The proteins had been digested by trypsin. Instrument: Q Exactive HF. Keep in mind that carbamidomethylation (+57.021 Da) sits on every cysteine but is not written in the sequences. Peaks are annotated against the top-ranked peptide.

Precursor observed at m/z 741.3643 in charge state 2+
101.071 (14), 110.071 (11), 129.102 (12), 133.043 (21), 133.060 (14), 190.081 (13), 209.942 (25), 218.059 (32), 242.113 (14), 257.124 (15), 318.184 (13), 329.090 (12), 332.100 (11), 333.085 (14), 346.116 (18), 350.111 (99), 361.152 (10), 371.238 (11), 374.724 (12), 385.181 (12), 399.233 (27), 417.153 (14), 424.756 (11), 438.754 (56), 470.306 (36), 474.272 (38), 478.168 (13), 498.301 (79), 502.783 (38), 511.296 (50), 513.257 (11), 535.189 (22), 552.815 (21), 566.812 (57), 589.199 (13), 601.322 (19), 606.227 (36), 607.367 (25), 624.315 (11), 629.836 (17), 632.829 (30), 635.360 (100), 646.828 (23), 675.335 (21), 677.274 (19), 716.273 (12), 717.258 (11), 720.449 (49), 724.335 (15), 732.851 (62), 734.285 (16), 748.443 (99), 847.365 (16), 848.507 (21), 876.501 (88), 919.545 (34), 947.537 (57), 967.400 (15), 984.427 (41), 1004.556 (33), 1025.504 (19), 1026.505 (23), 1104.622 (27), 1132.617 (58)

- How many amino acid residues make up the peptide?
  13 residues long.

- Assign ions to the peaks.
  {"133.060": "y1", "190.081": "y2", "350.111": "y3", "478.168": "y4", "535.189": "y5", "606.227": "y6", "734.285": "y7", "847.365": "y8", "984.427": "y9", "399.233": "b3", "498.301": "b4", "635.360": "b5", "748.443": "b6", "374.724": "b6²⁺", "876.501": "b7", "438.754": "b7²⁺", "947.537": "b8", "474.272": "b8²⁺", "1004.556": "b9", "502.783": "b9²⁺", "1132.617": "b10", "566.812": "b10²⁺", "646.828": "b11²⁺", "675.335": "b12²⁺", "332.100": "y3-H2O", "333.085": "y3-NH3", "589.199": "y6-NH3", "717.258": "y7-NH3", "967.400": "y9-NH3", "371.238": "a3", "470.306": "a4", "607.367": "a5", "720.449": "a6", "848.507": "a7", "919.545": "a8", "1104.622": "a10", "732.851": "prec-NH3²⁺", "218.059": "int(CG)", "257.124": "int(QAG)", "346.116": "int(GQC)", "385.181": "int(QAGQ)", "417.153": "int(AGQC)", "101.071": "imm Q", "110.071": "imm H", "133.043": "imm C(cam)"}

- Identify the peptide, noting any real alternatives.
  REIVHLQAGQCGN (confident)

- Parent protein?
  Tubulin beta chain (LOC116303497, A0A6P8IPW0, Actinia tenebrosa), residues 2 to 14 (other genes whose proteins hold it: 1).

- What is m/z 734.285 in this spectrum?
  m/z 734.285 is assigned as y7, that is, the last 7 residues (QAGQCGN), charge 1+.

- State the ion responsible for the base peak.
  m/z 635.360 = b5; the first 5 residues (REIVH), charge 1+.

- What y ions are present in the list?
  y1, y2, y3, y4, y5, y6, y7, y8 and y9.